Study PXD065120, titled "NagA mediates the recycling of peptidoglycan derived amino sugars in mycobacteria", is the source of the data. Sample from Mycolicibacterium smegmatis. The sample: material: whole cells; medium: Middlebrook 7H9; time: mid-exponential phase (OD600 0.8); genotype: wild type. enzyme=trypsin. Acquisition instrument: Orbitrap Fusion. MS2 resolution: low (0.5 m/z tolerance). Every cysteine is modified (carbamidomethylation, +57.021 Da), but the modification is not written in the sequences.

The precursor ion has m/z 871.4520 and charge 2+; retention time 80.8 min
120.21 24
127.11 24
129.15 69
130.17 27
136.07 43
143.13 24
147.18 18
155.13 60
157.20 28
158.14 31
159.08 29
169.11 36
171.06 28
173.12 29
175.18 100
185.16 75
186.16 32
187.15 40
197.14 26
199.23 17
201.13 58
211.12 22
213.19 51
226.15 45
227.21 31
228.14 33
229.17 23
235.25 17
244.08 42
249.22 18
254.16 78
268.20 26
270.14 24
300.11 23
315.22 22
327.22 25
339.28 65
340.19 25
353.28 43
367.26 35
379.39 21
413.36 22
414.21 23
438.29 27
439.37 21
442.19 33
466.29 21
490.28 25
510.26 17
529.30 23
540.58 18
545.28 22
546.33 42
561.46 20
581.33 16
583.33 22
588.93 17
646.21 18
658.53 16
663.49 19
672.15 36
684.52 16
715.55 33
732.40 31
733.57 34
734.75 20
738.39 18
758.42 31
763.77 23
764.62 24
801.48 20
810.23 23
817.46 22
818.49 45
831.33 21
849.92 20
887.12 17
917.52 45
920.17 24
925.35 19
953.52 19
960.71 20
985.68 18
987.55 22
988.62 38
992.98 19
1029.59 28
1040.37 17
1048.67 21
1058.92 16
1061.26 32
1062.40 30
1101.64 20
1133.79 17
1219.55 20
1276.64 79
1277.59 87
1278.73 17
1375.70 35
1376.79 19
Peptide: GPVLVGSATEVADELER
Posterior probability: 99%
Mods: none | Formula: C74H124N20O28 | Explained intensity: 26% | Backbone bonds with an ion: 9 of 16 | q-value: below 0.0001 | Source protein: Xenobiotic compound monooxygenase, DszA family (MSMEI_1999, I7FA90) | Position in protein: 365-381 | Organism: Mycolicibacterium smegmatis | Neutral mass: 1740.889 Da | Order not shown by the fragments: G1-P2, S7-E10, A12-D13, E14-E16
Identified fragments:
175.18: y1
546.33: y4
732.40: y6
831.33: y7
1219.55: y11
1276.64: y12
1375.70: y13
155.13: b2
254.16: b3
367.26: b4
466.29: b5
157.20: y1-18
529.30: y4-17
663.49: b8-18
127.11: a2
226.15: a3
339.28: a4
438.29: a5
1376.79: y13+i